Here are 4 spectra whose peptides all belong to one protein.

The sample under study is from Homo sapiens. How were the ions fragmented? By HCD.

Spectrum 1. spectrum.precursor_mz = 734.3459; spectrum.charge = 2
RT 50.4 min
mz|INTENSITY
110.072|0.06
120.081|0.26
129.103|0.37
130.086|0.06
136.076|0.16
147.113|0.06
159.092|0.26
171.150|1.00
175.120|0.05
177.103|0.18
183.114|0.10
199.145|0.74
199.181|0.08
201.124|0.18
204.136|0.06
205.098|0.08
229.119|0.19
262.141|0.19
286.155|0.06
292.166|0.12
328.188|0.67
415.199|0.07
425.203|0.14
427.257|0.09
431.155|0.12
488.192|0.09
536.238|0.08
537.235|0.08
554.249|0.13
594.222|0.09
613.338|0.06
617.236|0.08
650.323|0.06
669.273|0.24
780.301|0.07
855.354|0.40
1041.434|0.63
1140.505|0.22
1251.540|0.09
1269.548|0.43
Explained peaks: 262.141 = y2; 425.203 = y3; 554.249 = y4; 669.273 = y5; 855.354 = y6; 1041.434 = y7; 1140.505 = y8; 1269.548 = y9; 199.145 = b2; 328.188 = b3; 427.257 = b4; 613.338 = b5; 536.238 = y4-H2O; 1251.540 = y9-H2O; 171.150 = a2; 201.124 = int VE-CO; 229.119 = int VE; 286.155 = int VW; 292.166 = int YK; 415.199 = int EVW; 431.155 = int WDE; 488.192 = int WWD; 594.222 = int WDEY; 617.236 = int WWDE; 136.076 = immonium Y; 159.092 = immonium W
Candidates:
#1 VVEVWWDEYKD (99%)

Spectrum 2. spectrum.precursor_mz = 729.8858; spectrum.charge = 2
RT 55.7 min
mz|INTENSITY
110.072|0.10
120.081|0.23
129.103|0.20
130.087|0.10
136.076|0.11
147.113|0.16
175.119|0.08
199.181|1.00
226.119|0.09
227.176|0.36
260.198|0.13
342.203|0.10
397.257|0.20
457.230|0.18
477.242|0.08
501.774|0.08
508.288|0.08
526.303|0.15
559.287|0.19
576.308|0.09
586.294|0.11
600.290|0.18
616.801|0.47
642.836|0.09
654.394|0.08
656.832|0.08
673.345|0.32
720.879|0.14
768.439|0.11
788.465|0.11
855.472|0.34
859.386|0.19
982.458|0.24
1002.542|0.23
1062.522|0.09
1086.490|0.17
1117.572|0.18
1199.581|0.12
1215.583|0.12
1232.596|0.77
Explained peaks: 147.113 = y1; 260.198 = y2; 397.257 = y3; 526.303 = y4; 654.394 = y5; 768.439 = y6; 855.472 = y7; 1002.542 = y8; 501.774 = y8(2+); 1117.572 = y9; 559.287 = y9(2+); 1232.596 = y10; 616.801 = y10(2+); 673.345 = y11(2+); 227.176 = b2; 342.203 = b3; 457.230 = b4; 1062.522 = b9; 1199.581 = b10; 600.290 = b10(2+); 656.832 = b11(2+); 129.103 = y1-H2O; 130.087 = y1-NH3; 508.288 = y4-H2O; 586.294 = b5-H2O; 199.181 = a2; 720.879 = p-H2O(2+); 110.072 = immonium H; 120.081 = immonium F
Candidates:
#1 LIDDFSNKEHLK (99%)

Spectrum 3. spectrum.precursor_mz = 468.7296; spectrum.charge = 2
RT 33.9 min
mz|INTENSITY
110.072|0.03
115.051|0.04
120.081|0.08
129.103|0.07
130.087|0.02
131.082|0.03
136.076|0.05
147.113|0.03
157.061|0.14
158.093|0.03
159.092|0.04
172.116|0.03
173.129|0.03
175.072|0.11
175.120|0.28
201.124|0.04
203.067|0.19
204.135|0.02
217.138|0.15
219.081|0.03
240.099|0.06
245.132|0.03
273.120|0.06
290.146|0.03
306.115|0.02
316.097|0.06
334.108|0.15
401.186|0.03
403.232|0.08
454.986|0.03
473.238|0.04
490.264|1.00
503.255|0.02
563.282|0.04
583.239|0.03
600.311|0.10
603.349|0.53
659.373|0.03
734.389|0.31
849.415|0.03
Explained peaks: 175.120 = y1; 290.146 = y2; 403.232 = y3; 490.264 = y4; 603.349 = y5; 734.389 = y6; 849.415 = y7; 203.067 = b2; 334.108 = b3; 158.093 = y1-NH3; 273.120 = y2-NH3; 473.238 = y4-NH3; 316.097 = b3-H2O; 175.072 = a2; 306.115 = a3; 173.129 = int IS-CO; 201.124 = int IS; 217.138 = int MI-CO; 245.132 = int MI
Candidates:
#1 SDMISLDR (99%)

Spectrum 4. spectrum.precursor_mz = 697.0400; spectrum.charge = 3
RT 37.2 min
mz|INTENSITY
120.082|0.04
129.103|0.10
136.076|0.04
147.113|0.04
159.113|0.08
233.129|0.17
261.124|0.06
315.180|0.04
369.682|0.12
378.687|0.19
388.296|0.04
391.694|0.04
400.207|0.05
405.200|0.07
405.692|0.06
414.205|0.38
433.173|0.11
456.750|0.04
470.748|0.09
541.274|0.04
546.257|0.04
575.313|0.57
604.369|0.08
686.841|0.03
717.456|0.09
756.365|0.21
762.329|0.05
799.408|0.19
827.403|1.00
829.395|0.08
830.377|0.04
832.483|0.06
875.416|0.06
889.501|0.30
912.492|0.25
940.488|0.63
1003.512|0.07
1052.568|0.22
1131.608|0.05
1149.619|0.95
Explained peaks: 147.113 = y1; 388.296 = y3; 604.369 = y5; 717.456 = y6; 832.483 = y7; 889.501 = y8; 1052.568 = y9; 1149.619 = y10; 575.313 = y10(2+); 315.180 = b3; 541.274 = b5; 756.365 = b7; 378.687 = b7(2+); 827.403 = b8; 414.205 = b8(2+); 940.488 = b9; 470.748 = b9(2+); 129.103 = y1-H2O; 1131.608 = y10-H2O; 369.682 = b7-H2O(2+); 405.200 = b8-H2O(2+); 405.692 = b8-NH3(2+); 799.408 = a8; 912.492 = a9; 233.129 = int PY-CO; 261.124 = int PY; 433.173 = int PYGD; 546.257 = int PYGDI; 136.076 = immonium Y
Candidates:
#1 ASRPESQALPYGDISELKK (99%)

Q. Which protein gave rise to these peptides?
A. N-acetylgalactosaminyltransferase 7 (GALNT7, Q86SF2).

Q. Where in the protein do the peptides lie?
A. SDMISLDR (180-187), LIDDFSNKEHLK (244-255), VVEVWWDEYKD (468-478), ASRPESQALPYGDISELKK (482-500).

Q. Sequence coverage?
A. 50 of the 657 residues, or 8%.